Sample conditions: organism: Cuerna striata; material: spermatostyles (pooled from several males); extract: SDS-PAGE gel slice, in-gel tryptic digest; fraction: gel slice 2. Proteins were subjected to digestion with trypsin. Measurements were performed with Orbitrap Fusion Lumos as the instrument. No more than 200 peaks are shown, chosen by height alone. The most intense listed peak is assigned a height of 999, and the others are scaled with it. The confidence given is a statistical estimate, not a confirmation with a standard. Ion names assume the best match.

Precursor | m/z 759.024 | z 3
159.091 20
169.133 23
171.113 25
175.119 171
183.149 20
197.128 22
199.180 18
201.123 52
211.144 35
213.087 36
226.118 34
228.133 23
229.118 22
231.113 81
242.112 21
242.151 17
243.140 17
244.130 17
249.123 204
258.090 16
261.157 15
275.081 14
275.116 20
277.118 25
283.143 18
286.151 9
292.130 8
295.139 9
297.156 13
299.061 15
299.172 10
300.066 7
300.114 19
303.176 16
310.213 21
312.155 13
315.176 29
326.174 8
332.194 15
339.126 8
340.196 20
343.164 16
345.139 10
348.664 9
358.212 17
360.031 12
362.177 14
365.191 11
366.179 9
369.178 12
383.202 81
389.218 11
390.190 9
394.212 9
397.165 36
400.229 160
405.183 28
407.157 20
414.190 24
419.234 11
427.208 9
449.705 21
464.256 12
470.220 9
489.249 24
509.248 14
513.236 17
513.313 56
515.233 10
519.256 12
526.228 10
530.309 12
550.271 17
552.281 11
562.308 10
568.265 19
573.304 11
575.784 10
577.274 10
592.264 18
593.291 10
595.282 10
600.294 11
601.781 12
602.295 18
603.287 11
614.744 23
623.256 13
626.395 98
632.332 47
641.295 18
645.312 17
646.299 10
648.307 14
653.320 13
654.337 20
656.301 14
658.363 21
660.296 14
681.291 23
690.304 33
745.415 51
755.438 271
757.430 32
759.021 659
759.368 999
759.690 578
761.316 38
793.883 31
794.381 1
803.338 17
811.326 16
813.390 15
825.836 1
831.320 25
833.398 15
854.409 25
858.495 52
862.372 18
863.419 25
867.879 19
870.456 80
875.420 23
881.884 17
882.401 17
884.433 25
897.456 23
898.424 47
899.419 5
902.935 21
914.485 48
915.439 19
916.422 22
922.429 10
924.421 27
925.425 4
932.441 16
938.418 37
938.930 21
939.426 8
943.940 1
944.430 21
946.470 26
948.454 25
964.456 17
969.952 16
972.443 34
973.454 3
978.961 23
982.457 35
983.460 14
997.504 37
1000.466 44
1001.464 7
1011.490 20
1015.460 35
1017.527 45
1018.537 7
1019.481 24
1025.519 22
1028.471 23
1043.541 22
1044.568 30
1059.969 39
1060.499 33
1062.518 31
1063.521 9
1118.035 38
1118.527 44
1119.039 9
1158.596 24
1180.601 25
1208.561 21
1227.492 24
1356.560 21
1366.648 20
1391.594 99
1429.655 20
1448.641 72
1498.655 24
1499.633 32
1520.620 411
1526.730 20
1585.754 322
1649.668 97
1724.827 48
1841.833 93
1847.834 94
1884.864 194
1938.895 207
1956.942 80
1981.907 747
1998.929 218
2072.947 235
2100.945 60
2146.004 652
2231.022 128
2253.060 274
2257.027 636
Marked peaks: no assignments
Best hit: no reliable match